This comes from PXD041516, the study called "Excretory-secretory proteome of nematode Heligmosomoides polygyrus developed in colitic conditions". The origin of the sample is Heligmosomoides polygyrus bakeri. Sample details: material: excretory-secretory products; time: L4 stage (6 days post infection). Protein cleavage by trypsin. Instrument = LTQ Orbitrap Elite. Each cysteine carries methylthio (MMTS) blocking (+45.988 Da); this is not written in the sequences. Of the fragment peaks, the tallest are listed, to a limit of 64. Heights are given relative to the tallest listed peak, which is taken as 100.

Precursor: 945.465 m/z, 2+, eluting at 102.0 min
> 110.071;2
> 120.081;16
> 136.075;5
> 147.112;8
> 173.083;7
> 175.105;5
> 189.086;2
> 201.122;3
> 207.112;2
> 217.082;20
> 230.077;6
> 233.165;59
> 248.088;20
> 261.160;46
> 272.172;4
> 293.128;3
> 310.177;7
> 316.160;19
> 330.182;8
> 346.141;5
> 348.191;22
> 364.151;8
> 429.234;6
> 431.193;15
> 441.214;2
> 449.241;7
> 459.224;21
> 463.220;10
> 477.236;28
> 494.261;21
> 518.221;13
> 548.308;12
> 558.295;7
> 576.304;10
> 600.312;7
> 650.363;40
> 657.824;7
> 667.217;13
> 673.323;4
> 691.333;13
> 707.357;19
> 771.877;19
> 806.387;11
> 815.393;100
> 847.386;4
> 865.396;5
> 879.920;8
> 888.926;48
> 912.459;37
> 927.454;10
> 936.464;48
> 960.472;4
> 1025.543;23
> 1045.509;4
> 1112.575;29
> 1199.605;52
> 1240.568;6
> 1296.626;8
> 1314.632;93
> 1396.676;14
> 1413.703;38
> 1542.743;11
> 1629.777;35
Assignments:
| m/z | ion |
|---|---|
| 120.081 | immonium F |
| 136.075 | immonium Y |
| 147.112 | y1 |
| 189.086 | internal SE-CO |
| 201.122 | internal SL |
| 217.082 | internal SE |
| 233.165 | a2 |
| 261.160 | b2 |
| 310.177 | y2 |
| 330.182 | b3-H2O |
| 346.141 | internal FSE-H2O |
| 348.191 | b3 |
| 364.151 | internal FSE |
| 449.241 | a4 |
| 459.224 | b4-H2O |
| 463.220 | internal FSEV |
| 477.236 | b4 |
| 494.261 | y4 |
| 548.308 | a5 |
| 558.295 | b5-H2O |
| 576.304 | b5 |
| 600.312 | y10++ |
| 650.363 | y5 |
| 657.824 | y11++ |
| 673.323 | b6-H2O |
| 691.333 | b6 |
| 707.357 | y12++ |
| 771.877 | y13++ |
| 806.387 | y14-H2O++ |
| 815.393 | y14++ |
| 847.386 | b8-H2O |
| 865.396 | b8 |
| 879.920 | y15-H2O++ |
| 888.926 | y15++ |
| 912.459 | y7 |
| 936.464 | prec-H2O++ |
| 960.472 | b9-H2O |
| 1025.543 | y8 |
| 1112.575 | y9 |
| 1199.605 | y10 |
| 1240.568 | b11 |
| 1296.626 | y11-H2O |
| 1314.632 | y11 |
| 1396.676 | b12 |
| 1413.703 | y12 |
| 1542.743 | y13 |
| 1629.777 | y14 |
Matches:
- LFSEVDSSLFDRPSYK (confidence 99%)
Modified residues: none
Formula: C86H128N20O28
Calculated monoisotopic mass: 1888.9207 Da
Backbone bonds with an ion: 13 of 15
Taxon: Heligmosomoides polygyrus
Observed mass: 1888.915 Da
Order taken from the database: F10-D11, P13-S14